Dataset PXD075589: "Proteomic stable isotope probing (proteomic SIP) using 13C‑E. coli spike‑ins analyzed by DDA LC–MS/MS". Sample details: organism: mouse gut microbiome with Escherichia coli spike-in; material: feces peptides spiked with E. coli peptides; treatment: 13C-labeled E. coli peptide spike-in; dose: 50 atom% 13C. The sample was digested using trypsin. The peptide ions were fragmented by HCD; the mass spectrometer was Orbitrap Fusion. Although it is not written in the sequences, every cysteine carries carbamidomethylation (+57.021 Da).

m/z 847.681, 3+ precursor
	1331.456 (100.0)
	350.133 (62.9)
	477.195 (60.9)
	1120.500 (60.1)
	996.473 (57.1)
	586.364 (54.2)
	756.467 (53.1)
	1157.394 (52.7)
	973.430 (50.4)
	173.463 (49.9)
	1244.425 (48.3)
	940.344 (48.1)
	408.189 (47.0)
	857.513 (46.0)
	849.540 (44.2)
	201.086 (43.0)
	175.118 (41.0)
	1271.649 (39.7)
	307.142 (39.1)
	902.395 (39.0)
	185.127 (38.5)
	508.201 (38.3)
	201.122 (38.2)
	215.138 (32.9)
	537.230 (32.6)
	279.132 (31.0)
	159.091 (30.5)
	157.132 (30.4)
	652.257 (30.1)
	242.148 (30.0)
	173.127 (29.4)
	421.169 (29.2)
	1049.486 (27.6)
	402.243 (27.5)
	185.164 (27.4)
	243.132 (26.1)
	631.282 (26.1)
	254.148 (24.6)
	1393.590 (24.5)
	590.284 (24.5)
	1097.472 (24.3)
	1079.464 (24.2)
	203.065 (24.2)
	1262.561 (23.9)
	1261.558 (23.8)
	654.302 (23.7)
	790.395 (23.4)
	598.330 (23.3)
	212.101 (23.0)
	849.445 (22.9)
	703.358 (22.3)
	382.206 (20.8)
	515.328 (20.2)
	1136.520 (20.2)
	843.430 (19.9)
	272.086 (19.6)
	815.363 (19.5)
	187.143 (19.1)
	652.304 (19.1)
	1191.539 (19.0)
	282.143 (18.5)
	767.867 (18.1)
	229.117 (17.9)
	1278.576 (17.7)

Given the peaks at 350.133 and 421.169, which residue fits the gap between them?
Gap 71.036: alanine (A), residue mass 71.037.

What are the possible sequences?
SDFASPTYDLISSGCCQDETCK
Assignment confidence: 99%

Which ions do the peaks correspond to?
203.065: b2, 307.142: y2, 350.133: b3, 408.189: y3, 421.169: b4, 477.195: int(PTYD), 508.201: b5, 537.230: y4, 652.257: y5, 703.358: int(PTYDLI), 940.344: y7, 1079.464: b10-H2O, 1097.472: b10, 1157.394: y9, 1244.425: y10, 1331.456: y11

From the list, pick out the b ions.
b2, b3, b4, b5 and b10.

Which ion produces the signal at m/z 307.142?
The identity of the m/z 307.142 peak is y2: the last 2 residues (CK), charge 1+.

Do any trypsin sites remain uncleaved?
No.

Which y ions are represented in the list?
y2, y3, y4, y5, y7, y9, y10 and y11.